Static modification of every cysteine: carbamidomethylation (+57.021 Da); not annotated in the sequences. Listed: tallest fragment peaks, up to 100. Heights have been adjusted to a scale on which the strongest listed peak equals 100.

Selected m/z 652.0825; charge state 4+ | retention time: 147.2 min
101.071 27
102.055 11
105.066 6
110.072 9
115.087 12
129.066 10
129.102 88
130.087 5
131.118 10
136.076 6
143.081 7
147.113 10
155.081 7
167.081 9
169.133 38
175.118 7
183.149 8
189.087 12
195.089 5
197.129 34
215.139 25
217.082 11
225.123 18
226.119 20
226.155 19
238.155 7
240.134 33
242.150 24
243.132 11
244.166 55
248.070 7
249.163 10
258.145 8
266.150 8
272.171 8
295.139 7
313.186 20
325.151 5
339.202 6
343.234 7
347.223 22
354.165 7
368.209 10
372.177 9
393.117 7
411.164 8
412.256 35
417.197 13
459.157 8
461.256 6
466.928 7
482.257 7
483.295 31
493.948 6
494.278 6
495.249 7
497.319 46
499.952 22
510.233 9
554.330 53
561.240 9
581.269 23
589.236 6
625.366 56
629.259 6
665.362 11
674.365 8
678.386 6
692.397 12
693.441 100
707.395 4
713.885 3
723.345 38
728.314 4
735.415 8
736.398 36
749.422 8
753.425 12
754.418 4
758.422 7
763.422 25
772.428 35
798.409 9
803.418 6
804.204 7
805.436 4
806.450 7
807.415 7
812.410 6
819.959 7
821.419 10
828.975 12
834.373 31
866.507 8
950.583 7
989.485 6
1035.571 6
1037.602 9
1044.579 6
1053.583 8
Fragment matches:
  147.113 y1
  244.166 y2
  411.164 y3
  510.233 y4
  581.269 y5
  723.345 y7
  243.132 b2
  372.177 b3
  821.419 b14^2
  129.102 y1-H2O
  130.087 y1-NH3
  226.155 y2-H2O
  313.186 y3-H3PO4
  412.256 y4-H3PO4
  483.295 y5-H3PO4
  242.150 y5-H3PO4^2
  554.330 y6-H3PO4
  625.366 y7-H3PO4
  753.425 y8-H3PO4
  834.373 y8-NH3
  417.197 y8-H2O^2
  866.507 y9-H3PO4
  225.123 b2-H2O
  354.165 b3-H2O
  482.257 b4-H2O
  692.397 b6-H2O
  674.365 b12-H3PO4^2
  772.428 b14-H3PO4^2
  812.410 b14-H2O^2
  828.975 b15-H3PO4^2
  102.055 a1
  215.139 a2
  115.087 int. AA-CO
  143.081 int. AA
  169.133 int. PV-CO
  197.129 int. PV
  226.119 int. PQ
  240.134 int. EK-H2O
  258.145 int. EK
  339.202 int. PIQ
  393.117 int. PQS[Phospho]
  589.236 int. PQS[Phospho]PV
  101.071 imm(Q)
Proposed peptides:
1) ELEKPIQSKPQS[Phospho]PVIQAAAVS[Phospho]PK	more likely than not
2) ELEKPIQS[Phospho]KPQSPVIQAAAVS[Phospho]PK	less likely
Positional isomers that this scan does not fully resolve.
Species: Homo sapiens | Measured neutral mass: 2604.301 Da

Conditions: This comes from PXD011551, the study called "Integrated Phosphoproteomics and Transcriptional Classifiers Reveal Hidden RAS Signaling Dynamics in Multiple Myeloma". The sample was taken from Homo sapiens. Sample details: health: multiple myeloma; strain: AMO-1; extract: phosphopeptide enrichment (Fe3+-IMAC). Digestion: trypsin. The instrument in this experiment was Q Exactive Plus; ions were fragmented by HCD.